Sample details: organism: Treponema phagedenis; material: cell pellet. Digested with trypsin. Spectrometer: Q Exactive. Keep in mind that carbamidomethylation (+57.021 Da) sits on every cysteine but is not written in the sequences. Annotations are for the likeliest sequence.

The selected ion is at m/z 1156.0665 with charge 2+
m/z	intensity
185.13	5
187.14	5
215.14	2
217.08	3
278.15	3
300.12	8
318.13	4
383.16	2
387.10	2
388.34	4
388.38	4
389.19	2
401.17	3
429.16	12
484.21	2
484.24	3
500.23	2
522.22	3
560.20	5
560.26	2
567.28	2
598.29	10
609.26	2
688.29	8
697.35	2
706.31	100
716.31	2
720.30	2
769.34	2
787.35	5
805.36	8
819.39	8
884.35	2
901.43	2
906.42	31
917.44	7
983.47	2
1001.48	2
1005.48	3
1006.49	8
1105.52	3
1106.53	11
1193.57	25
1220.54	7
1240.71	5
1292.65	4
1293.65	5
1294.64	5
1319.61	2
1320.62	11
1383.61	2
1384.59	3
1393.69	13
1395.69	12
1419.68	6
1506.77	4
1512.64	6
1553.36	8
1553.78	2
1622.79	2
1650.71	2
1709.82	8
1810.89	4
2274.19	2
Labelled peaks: 278.15 [y2], 522.22 [y4], 609.26 [y5], 706.31 [y6], 819.39 [y7], 906.42 [y8], 1005.48 [y9], 1106.53 [y10], 1193.57 [y11], 1292.65 [y12], 1393.69 [y13], 697.35 [y13++], 1506.77 [y14], 185.13 [b2], 805.36 [b8], 389.19 [y3-H2O], 688.29 [y6-H2O], 484.24 [b5-H2O], 787.35 [b8-H2O], 1001.48 [b10-H2O], 187.14 [internal IT-CO], 215.14 [internal IT], 217.08 [internal TD], 300.12 [internal PSD], 318.13 [internal TDT], 429.16 [internal PSDE], 560.20 [internal PSDEM], 1293.65 [y12 isotope]
Proposed peptide: LATDTTSDITVSTVSLPSDEMK [very high]
Mods: none
Precursor error: +1.6 ppm
Bond coverage: 13 of 21
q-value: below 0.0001
Measured neutral mass: 2310.118 Da
Residues the ladder does not order: L1-A2, T3-D8, D19-E20, M21-K22